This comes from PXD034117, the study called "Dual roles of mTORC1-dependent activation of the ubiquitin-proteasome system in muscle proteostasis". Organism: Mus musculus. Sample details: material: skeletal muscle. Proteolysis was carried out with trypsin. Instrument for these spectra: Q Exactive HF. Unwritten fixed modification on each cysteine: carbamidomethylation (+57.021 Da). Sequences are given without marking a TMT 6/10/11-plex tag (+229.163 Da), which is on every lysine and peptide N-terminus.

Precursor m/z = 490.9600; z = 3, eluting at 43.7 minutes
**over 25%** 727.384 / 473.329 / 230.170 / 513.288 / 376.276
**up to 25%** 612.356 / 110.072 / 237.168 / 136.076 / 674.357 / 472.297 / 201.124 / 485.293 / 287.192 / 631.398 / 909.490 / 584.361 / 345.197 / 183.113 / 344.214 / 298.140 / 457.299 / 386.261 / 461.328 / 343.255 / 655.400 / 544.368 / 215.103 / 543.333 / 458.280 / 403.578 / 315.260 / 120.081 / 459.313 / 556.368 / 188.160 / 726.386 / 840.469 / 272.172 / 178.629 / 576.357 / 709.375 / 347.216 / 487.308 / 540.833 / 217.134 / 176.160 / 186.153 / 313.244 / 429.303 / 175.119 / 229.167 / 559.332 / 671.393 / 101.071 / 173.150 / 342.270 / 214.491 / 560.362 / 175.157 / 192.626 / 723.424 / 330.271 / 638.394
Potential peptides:
1. GPEVDISAPK - near certain
Mods: only the fixed ones
Molecular formula: C60[13C]8H113N13[15N]2O20
Calculated monoisotopic mass: 1469.8495 Da
Error: +5.9 ppm
Bond coverage: 8 of 9
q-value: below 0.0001
Annotated peaks:
183.113 → int IS-H2O
201.124 → int IS
215.103 → int VD
230.170 → tag ion
237.168 → y2^2+
287.192 → b1
376.276 → y1
473.329 → y2
485.293 → a3
513.288 → b3
544.368 → y3
584.361 → a4
612.356 → b4
631.398 → y4
709.375 → b5-H2O
727.384 → b5
840.469 → b6
909.490 → b7-H2O